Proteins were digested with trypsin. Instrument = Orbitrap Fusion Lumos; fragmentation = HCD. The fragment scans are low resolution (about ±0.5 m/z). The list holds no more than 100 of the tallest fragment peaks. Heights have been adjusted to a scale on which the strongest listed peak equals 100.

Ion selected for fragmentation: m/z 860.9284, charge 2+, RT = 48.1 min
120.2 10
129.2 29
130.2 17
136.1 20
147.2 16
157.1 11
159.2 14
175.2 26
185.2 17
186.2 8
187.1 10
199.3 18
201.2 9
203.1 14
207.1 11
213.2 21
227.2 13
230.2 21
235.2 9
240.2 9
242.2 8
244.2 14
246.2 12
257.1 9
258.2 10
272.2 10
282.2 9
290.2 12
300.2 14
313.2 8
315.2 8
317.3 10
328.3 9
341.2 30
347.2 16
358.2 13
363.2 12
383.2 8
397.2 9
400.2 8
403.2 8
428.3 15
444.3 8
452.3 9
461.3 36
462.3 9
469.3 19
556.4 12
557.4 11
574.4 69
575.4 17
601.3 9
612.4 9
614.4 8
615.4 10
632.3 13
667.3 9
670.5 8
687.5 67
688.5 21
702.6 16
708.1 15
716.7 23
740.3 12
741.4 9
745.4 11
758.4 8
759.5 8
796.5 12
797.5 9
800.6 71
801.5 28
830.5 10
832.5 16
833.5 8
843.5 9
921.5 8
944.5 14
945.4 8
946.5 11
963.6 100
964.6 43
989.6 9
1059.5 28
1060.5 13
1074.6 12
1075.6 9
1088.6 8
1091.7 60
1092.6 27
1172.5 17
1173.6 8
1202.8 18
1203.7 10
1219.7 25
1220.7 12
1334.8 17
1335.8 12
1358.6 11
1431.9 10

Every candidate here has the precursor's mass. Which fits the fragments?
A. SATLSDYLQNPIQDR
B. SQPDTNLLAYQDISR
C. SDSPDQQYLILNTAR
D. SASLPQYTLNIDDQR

The peptide is SDSPDQQYLILNTAR (C).

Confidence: 0.99
Interpreted peaks:
m/z 136.1: imm. Y
m/z 157.1: y1-H2O+
m/z 175.2: y1+
m/z 185.2: b2-H2O+
m/z 203.1: b2+
m/z 246.2: y2+
m/z 272.2: b3-H2O+
m/z 290.2: b3+
m/z 347.2: y3+
m/z 444.3: y4-NH3+
m/z 461.3: y4+
m/z 462.3: y4+ M+1
m/z 556.4: y5-H2O+
m/z 574.4: y5+
m/z 575.4: y5+ M+1
m/z 670.5: y6-NH3+
m/z 687.5: y6+
m/z 688.5: y6+ M+1
m/z 716.7: y12++
m/z 740.3: b7-H2O+
m/z 758.4: b7+
m/z 800.6: y7+
m/z 801.5: y7+ M+1
m/z 921.5: b8+
m/z 963.6: y8+
m/z 964.6: y8+ M+1
m/z 1091.7: y9+
m/z 1092.6: y9+ M+1
m/z 1202.8: y10-NH3+
m/z 1203.7: y10-NH3+ M+1
m/z 1219.7: y10+
m/z 1220.7: y10+ M+1
m/z 1334.8: y11+
m/z 1335.8: y11+ M+1
m/z 1431.9: y12+